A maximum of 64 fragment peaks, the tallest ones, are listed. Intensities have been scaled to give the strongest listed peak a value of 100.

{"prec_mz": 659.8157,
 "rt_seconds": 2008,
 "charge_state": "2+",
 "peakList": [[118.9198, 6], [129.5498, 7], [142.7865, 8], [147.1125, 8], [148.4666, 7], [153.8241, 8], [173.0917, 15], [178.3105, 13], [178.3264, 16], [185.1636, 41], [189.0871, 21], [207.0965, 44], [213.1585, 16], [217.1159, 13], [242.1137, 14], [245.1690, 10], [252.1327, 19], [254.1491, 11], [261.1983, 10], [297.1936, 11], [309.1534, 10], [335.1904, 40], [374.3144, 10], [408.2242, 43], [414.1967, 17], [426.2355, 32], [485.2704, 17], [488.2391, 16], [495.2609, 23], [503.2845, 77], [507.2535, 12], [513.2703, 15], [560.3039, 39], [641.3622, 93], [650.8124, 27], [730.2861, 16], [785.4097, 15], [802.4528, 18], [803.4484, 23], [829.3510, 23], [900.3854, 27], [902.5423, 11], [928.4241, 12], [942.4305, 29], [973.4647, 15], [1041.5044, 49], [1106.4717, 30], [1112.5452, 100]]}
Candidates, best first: {"IVGQEHYDVATS": "favoured, 65%", "something else": "outside chance, 35%"}
Annotation: 1112.5452 is b10; 1041.5044 is b9; 207.0965 is y2; 185.1636 is a2; 1106.4717 is y10; 942.4305 is b8; 650.8124 is precursor-H2O²⁺; 189.0871 is y2-H2O; 414.1967 is VGQE internal; 213.1585 is b2

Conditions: The study covers Yarrowia lipolytica and Rhodotorula toruloides. Conditions of this sample: strain: IFO0880; material: cells; method: label-free data-dependent acquisition, Orbitrap Fusion Lumos. enzyme=trypsin. Which fragmentation method? HCD.